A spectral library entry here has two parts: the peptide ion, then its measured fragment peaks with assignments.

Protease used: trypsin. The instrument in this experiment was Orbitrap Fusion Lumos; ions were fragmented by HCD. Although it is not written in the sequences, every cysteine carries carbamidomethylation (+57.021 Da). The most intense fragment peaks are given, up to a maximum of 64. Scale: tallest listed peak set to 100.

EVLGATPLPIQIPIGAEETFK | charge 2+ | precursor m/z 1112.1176
129.103(4.2%)[y1-H2O] 136.076(4.0%) 171.113(5.3%)[int. LG] 173.093(3.8%)[int. AT] 183.150(13.7%)[int. PL-CO] 201.124(12.0%)[a2]
211.108(3.9%)[b2-H2O] 211.145(9.9%)[int. PL] 212.104(4.2%)[int. GAT-H2O] 229.119(12.9%)[b2] 230.114(7.4%)[int. GAT] 242.151(6.8%)[int. IQ]
294.182(4.2%)[y2] 312.193(4.1%)[int. TPL] 324.193(7.4%)[b3-H2O] 325.189(10.2%) 339.204(21.9%)[int. PIQ] 341.147(3.6%)
342.204(4.2%)[b3] 343.199(9.6%)[int. LGAT] 357.178(5.6%) 371.194(5.9%)[int. IGAE] 381.215(11.2%)[b4-H2O] 395.231(4.0%)[y3]
399.226(5.3%)[b4] 421.283(3.7%)[int. PLPI] 422.242(3.5%) 440.216(4.5%) 440.253(4.5%) 442.268(8.3%)[a5]
452.252(6.9%)[b5-H2O] 452.289(14.1%)[int. LPIQ] 454.231(4.2%) 458.226(6.2%) 470.263(12.4%)[b5] 472.242(4.2%)
524.274(4.8%)[y4] 526.290(5.0%) 535.288(4.0%) 543.316(5.3%)[a6] 549.342(8.1%)[int. PLPIQ] 553.300(17.5%)[b6-H2O]
571.311(14.2%)[b6] 597.290(3.7%)[int. PIGAEE] 650.353(4.4%)[b7-H2O] 653.316(4.4%)[y5] 662.426(13.2%)[int. PLPIQI] 721.900(14.7%)[y13++]
724.353(3.9%)[y6] 763.440(7.3%)[b8-H2O] 781.374(12.8%)[y7] 781.449(5.1%)[b8] 826.969(4.7%)[y15++] 827.471(5.3%)[y15++ iso1]
877.493(4.5%)[y16++] 877.994(5.7%)[y16++ iso1] 973.502(4.4%)[y9-H2O] 991.512(100.0%)[y9] 1059.052(6.2%) 1104.596(14.3%)[y10]
1215.631(4.3%)[y11-NH3] 1232.657(9.1%)[y11] 1442.792(41.5%)[y13] 1652.927(23.9%)[y15]
Match probability: 0.99

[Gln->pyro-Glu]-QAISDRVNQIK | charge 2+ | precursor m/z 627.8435
100.076(16.0%) 101.071(14.1%)[Imm-Q] 110.072(20.6%) 112.051(9.6%) 120.081(22.7%) 127.087(11.2%)
129.103(79.9%)[y1-H2O] 130.087(28.4%)[y1-NH3] 136.076(55.2%) 143.119(11.3%) 145.098(43.6%) 147.113(65.7%)[y1]
152.057(13.9%) 155.082(15.2%)[a2] 157.134(9.6%) 169.134(15.0%) 171.114(9.5%) 173.093(49.1%)
173.129(11.4%) 175.120(15.1%) 185.165(10.3%) 186.124(15.3%) 187.145(52.7%) 193.109(11.1%)
197.129(17.1%) 201.124(26.4%) 204.135(23.7%) 215.140(29.2%) 228.135(11.4%) 229.119(24.4%)
235.145(13.3%) 251.151(12.6%) 254.151(19.6%) 260.198(18.3%)[y2] 268.167(38.4%)[a3] 269.108(12.7%)
301.152(9.9%) 318.179(30.2%) 325.188(15.4%) 345.160(10.9%) 379.239(17.5%)[y6++] 414.236(87.4%)
465.247(28.0%) 493.253(11.8%) 498.250(20.9%)[b9++] 579.290(40.6%) 619.333(17.2%)[prec-NH3++] 654.329(11.4%)[b6]
666.825(11.3%) 690.360(9.6%) 723.367(12.2%) 742.356(32.8%) 753.392(9.8%)[b7] 754.408(13.2%)
808.353(10.0%) 856.397(44.5%) 867.433(18.8%)[b8] 954.398(16.5%) 971.423(100.0%) 985.438(12.3%)
995.492(39.0%)[b9] 1040.527(15.7%) 1084.507(28.1%) 1108.576(18.0%)[b10]
Match probability: 0.99

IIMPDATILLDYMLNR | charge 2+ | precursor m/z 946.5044
104.053(5.0%)[Imm-M] 104.854(3.1%) 105.604(4.0%) 119.049(7.5%) 120.081(13.2%) 129.053(5.1%)
129.103(10.4%) 132.497(4.9%) 132.592(4.2%) 136.076(11.6%)[Imm-Y] 152.170(6.5%) 157.133(5.3%)
169.134(6.8%) 173.447(37.7%) 173.457(28.0%) 175.119(10.0%)[y1] 184.090(5.9%) 185.093(6.7%)[int. PD-CO]
189.317(5.7%) 199.181(90.0%)[a2] 213.087(22.9%)[int. PD] 214.253(6.8%) 227.176(100.0%)[b2] 230.114(6.1%)
251.863(5.9%) 284.124(36.3%)[int. PDA] 344.127(9.6%)[int. MPD] 344.460(6.1%) 352.705(6.7%) 367.162(26.2%)
385.173(14.7%)[int. PDAT] 402.245(9.0%)[y3] 421.884(5.8%) 470.261(8.5%) 480.248(12.9%) 498.255(9.9%)[int. PDATI]
516.213(9.7%) 593.331(13.2%) 611.339(8.6%)[int. PDATIL] 696.351(30.4%)[y5] 697.415(9.2%) 767.902(9.4%)[y13++]
773.673(7.0%) 806.402(7.7%) 811.378(28.6%)[y6] 869.374(7.8%) 894.526(8.6%) 894.743(7.9%)
924.463(38.5%)[y7] 948.492(7.9%) 1037.545(59.8%)[y8] 1055.556(8.5%) 1104.937(7.1%) 1150.629(21.7%)[y9]
1151.634(24.0%)[y9 iso1] 1251.679(24.2%)[y10] 1322.704(12.6%)[y11] 1416.516(7.0%) 1437.742(9.2%)[y12] 1522.973(8.6%)
1534.793(36.8%)[y13] 1537.788(9.4%)
Match probability: 0.99

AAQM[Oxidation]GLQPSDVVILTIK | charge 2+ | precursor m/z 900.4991
110.072(15.9%) 120.081(57.2%) 129.102(80.9%)[y1-H2O] 130.086(16.4%)[y1-NH3] 136.076(86.8%) 143.118(13.6%)
147.113(30.2%)[y1] 157.134(14.4%) 159.092(29.2%) 169.134(18.9%) 171.113(11.7%) 173.129(13.1%)
173.454(17.4%) 175.119(35.1%) 183.150(20.2%) 185.129(11.9%) 185.165(33.0%) 187.145(13.4%)
197.129(22.6%) 200.140(22.1%) 201.124(22.2%) 204.135(23.4%) 211.145(17.1%) 212.103(14.3%)
213.160(17.6%) 215.139(20.2%) 216.098(15.7%) 226.119(20.8%) 228.135(20.8%) 244.093(25.9%)
249.160(13.8%) 260.197(13.7%)[y2] 271.141(18.7%)[b3] 282.182(12.5%) 313.115(12.2%) 318.149(12.2%)[int. M[Oxidation]GL]
361.245(14.5%)[y3] 416.216(34.3%) 418.177(15.5%)[b4] 442.267(12.2%) 446.208(11.9%)[int. QM[Oxidation]GL] 460.242(13.8%)
474.330(18.0%)[y4] 497.284(15.6%) 524.285(13.1%)[b6-CH4SO] 579.281(14.8%) 587.414(12.6%)[y5] 588.283(21.4%)[b6]
593.336(11.4%) 614.327(13.7%) 716.343(14.1%)[b7] 804.390(32.2%) 828.458(13.0%) 862.437(15.4%)
874.479(13.1%) 902.475(50.8%) 943.486(32.7%) 951.457(12.5%)[b10-CH4SO] 1071.561(14.1%) 1084.664(100.0%)[y10]
1137.551(14.4%) 1180.562(13.9%) 1195.701(16.2%)[y11-NH3] 1212.723(14.8%)[y11]
Match probability: 0.99

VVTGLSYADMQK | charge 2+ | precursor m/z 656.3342
101.071(6.3%)[Imm-Q] 102.055(9.4%) 104.053(8.6%)[Imm-M] 110.072(9.1%) 120.081(27.2%) 129.103(36.9%)[y1-H2O]
130.087(8.4%)[y1-NH3] 133.043(9.6%) 136.076(46.1%)[Imm-Y] 141.103(7.9%) 143.118(13.9%)[int. GL-CO] 147.113(21.8%)[y1]
157.134(11.1%) 159.077(11.4%)[int. TG] 169.098(7.6%) 169.134(7.1%) 171.113(7.0%)[int. GL] 171.150(100.0%)[a2]
173.129(10.9%)[int. VT-CO] 173.449(9.5%) 175.119(16.6%) 185.165(7.8%) 186.124(54.6%) 187.145(6.9%)
197.129(11.9%) 199.145(39.6%)[b2] 199.181(9.4%) 200.140(8.6%) 201.124(14.1%)[int. VT] 214.119(15.9%)
215.140(9.8%) 218.060(9.9%) 219.150(7.2%) 240.135(12.4%) 258.146(16.2%)[y2-NH3] 267.150(10.7%)
272.161(10.4%)[int. TGL] 275.172(7.1%)[y2] 293.114(6.4%) 295.145(13.3%) 339.204(7.8%)[b4-H2O] 365.129(11.6%)
371.230(7.7%)[int. VTGL] 406.213(16.0%)[y3] 495.182(7.1%) 521.240(16.9%)[y4] 570.337(7.7%) 592.277(15.8%)[y5]
592.322(16.6%) 649.337(7.6%) 651.271(18.3%) 654.419(7.3%) 755.340(17.3%)[y6] 766.348(8.6%)
779.331(17.8%) 805.432(13.7%) 842.372(44.3%)[y7] 873.444(13.8%) 934.474(14.6%) 949.433(12.0%)
955.455(6.2%)[y8] 1012.477(20.4%)[y9] 1097.534(19.9%) 1113.524(31.7%)[y10]
Match probability: 0.99